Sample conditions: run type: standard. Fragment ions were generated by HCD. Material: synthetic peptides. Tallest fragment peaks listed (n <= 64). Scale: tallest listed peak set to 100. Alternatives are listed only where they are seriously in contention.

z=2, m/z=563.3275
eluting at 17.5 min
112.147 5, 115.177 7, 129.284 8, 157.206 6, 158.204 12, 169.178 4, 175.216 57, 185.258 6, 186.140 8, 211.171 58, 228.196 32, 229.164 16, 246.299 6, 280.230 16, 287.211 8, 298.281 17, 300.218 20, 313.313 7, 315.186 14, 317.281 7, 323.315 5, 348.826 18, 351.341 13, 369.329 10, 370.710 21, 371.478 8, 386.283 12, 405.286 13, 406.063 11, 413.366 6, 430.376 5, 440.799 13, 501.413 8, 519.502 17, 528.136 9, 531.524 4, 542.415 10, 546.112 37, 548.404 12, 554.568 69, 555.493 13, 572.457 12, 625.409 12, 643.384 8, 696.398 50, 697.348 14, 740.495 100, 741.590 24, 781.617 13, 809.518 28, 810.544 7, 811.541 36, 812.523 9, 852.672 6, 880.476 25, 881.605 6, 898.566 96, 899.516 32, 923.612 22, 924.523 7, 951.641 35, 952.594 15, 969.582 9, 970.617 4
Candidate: ARSAPAAAIAAR
Assignment confidence: uncertain, 60%
Observed mass: 1124.640 Da
Ions assigned: 643.384 y7